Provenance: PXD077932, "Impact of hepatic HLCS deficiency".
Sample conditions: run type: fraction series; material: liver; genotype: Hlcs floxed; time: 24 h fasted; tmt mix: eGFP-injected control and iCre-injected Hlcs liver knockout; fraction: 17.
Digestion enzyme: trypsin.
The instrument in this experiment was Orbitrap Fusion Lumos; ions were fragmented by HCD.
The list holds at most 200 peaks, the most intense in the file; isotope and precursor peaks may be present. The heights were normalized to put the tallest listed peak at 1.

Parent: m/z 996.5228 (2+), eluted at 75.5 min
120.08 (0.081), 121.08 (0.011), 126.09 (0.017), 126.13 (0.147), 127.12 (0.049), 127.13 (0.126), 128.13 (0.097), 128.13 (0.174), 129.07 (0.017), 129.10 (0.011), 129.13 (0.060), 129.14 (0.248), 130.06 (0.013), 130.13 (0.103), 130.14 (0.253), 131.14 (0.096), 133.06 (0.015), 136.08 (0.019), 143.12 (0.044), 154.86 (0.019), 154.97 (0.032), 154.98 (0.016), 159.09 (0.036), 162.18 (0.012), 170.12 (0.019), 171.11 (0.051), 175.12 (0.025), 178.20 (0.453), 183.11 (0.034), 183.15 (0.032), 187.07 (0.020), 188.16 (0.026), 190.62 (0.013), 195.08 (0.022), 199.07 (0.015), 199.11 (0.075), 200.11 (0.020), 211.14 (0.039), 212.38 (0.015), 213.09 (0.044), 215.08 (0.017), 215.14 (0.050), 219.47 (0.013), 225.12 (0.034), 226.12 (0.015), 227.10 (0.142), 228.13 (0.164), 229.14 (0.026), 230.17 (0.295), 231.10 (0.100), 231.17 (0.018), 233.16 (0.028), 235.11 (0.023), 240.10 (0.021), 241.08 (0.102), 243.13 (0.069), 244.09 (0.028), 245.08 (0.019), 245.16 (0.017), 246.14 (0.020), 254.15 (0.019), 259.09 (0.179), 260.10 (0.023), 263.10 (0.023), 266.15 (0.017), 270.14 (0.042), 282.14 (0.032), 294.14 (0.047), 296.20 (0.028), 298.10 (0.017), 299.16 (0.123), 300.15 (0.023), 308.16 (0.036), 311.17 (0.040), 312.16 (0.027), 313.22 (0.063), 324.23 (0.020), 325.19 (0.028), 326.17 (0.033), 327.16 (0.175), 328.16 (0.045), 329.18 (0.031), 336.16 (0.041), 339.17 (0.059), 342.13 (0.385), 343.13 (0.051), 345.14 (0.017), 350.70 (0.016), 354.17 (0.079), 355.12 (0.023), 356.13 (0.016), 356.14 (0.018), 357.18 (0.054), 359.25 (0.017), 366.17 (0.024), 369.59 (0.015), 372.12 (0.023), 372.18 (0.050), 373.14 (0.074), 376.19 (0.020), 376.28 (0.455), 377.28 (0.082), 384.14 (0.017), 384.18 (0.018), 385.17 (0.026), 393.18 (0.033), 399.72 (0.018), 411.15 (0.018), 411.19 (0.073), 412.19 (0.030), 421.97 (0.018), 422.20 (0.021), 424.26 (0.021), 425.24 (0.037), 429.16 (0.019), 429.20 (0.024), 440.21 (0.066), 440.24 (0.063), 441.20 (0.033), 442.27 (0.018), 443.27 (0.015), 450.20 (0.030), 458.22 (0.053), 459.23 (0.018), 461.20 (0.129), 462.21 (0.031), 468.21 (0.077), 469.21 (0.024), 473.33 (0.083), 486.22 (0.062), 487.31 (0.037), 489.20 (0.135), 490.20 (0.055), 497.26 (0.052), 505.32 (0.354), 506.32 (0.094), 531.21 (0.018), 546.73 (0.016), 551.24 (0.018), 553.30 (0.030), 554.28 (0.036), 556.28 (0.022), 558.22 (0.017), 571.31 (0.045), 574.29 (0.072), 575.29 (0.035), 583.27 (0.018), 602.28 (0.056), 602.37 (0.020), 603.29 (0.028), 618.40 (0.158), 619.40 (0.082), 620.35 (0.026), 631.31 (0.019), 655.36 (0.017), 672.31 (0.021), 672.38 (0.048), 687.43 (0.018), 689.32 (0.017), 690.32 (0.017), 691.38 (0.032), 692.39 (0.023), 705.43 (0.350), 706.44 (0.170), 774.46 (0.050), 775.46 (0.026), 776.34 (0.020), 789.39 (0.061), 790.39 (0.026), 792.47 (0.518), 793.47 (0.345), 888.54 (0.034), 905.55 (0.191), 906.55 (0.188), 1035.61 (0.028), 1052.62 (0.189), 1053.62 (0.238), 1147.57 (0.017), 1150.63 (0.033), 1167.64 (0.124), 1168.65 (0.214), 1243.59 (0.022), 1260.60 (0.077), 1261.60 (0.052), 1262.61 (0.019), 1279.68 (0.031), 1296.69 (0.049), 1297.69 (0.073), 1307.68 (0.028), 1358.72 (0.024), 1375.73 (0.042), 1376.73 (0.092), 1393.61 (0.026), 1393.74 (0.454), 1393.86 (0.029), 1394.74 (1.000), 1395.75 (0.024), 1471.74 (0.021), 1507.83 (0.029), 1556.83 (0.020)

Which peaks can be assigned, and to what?
y_1 at 376.28, y_2 at 505.32, y_3 at 618.40, y_4 at 705.43, y_5 at 792.47, y_6 at 905.55, y_7 at 1052.62, y_8 at 1167.64, y_9 at 1296.69, y_10 at 1393.74, b_2 at 259.09, b_3 at 372.18, b_4 at 429.20, b_5 at 486.22, y_1-NH3 at 359.25, y_2-H2O at 487.31, y_4-H2O at 687.43, y_5-H2O at 774.46, y_10-H2O at 1375.73, b_2-H2O at 241.08, b_3-H2O at 354.17, b_4-H2O at 411.19, b_5-H2O at 468.21, a_2 at 231.10, a_5 at 458.22, int. LG-CO at 143.12, int. LG at 171.11, int. LP-CO at 183.15, int. PE-CO at 199.11, int. LP at 211.14, int. EL-CO at 215.14, int. EL-H2O at 225.12, int. PE at 227.10, int. LGG at 228.13, int. DF-CO at 235.11, int. EL at 243.13, int. ED at 245.08, int. DF at 263.10, int. ELG-H2O at 282.14, int. ELG at 300.15, int. GGLP at 325.19, int. PED at 342.13, int. ELGG at 357.18, int. DFL at 376.19, int. PEDF at 489.20, int. PEDFL at 602.28, int. PEDFLS at 689.32, imm(F) at 120.08, tag ion at 230.17, reporter at 126.13, reporter at 127.12, reporter at 127.13, reporter at 128.13, reporter at 128.13, reporter at 129.13, reporter at 129.14, reporter at 130.13, reporter at 130.14, reporter at 131.14, imm(F) M+1 at 121.08, int. PE-CO M+1 at 200.11, int. LGG M+1 at 229.14, tag ion M+1 at 231.17, b_2 M+1 at 260.10, int. PED M+1 at 343.13, y_1 M+1 at 377.28, b_4-H2O M+1 at 412.19, a_5 M+1 at 459.23, b_5-H2O M+1 at 469.21, int. PEDF M+1 at 490.20, y_2 M+1 at 506.32, int. PEDFL M+1 at 603.29, y_3 M+1 at 619.40, y_4 M+1 at 706.44, y_5-H2O M+1 at 775.46, y_5 M+1 at 793.47, y_6 M+1 at 906.55, y_7 M+1 at 1053.62, y_9 M+1 at 1297.69

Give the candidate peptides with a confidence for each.
  EELGGLPEDFLSSLEK[TMT6plex], probability 0.99

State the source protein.
Thimet oligopeptidase (Thop1, Q8C1A5), residues 194 to 209.